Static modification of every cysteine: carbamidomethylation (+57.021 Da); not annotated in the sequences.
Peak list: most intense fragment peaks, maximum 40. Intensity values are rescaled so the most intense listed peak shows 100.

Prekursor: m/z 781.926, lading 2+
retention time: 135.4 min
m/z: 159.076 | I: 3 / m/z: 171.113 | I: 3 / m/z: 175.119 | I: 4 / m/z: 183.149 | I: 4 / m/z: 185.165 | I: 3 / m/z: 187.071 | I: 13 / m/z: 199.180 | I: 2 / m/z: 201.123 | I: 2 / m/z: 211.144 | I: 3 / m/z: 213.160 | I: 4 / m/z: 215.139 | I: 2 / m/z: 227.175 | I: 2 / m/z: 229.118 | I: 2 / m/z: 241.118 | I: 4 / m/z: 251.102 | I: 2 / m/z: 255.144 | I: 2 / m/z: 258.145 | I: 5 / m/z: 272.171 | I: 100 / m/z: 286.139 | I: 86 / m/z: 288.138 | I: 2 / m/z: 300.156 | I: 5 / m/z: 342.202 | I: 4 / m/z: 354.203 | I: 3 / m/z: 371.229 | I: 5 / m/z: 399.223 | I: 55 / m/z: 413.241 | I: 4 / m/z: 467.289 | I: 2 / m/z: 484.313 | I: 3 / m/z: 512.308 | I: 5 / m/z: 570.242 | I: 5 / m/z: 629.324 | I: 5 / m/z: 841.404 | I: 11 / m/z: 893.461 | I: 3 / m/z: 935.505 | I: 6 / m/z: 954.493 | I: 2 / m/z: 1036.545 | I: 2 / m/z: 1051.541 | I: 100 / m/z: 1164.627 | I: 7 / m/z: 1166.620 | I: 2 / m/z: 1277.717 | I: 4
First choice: DAVLIPIPDEIDPR
Probability: 99%
Formula: C70H115N17O23 | Theoretical neutral mass: 1561.8352 Da | Bond coverage: 9 of 13 | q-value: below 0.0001 | From protein: Putative sulfur carrier protein aq_1421 (aq_1421, O67415) | Location: 141-154 | Organism: Aquifex aeolicus | Precursor neutral mass: 1561.837 Da
Annotated peaks: 159.076 (a2), 171.113 (internal AV), 175.119 (y1), 183.149 (internal IP-CO), 185.165 (internal VL-CO), 187.071 (b2), 199.180 (internal LI-CO), 201.123 (internal ID-CO), 211.144 (internal IP), 213.160 (internal VL), 227.175 (internal LI), 229.118 (internal ID), 255.144 (y2-NH3), 258.145 (a3), 272.171 (y2), 286.139 (b3), 371.229 (a4), 399.223 (b4), 484.313 (a5), 512.308 (b5), 570.242 (internal PDEID), 629.324 (y5), 841.404 (y7), 954.493 (y8), 1051.541 (y9), 1164.627 (y10), 1277.717 (y11)

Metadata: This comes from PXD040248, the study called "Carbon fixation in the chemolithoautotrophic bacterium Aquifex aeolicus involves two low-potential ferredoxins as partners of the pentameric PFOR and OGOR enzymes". Sample species: Aquifex aeolicus. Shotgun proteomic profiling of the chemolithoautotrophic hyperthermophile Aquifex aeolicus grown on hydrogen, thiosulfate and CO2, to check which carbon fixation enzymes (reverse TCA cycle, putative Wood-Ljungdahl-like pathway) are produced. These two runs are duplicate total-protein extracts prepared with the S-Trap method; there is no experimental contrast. Recorded for this sample: strain: VF5; material: cells; medium: SME mineral medium with thiosulfate under H2/CO2; time: late exponential phase; extract: total protein extract (5% SDS), S-Trap digestion. Protease used: trypsin. Instrument: Q Exactive (fragmentation by HCD).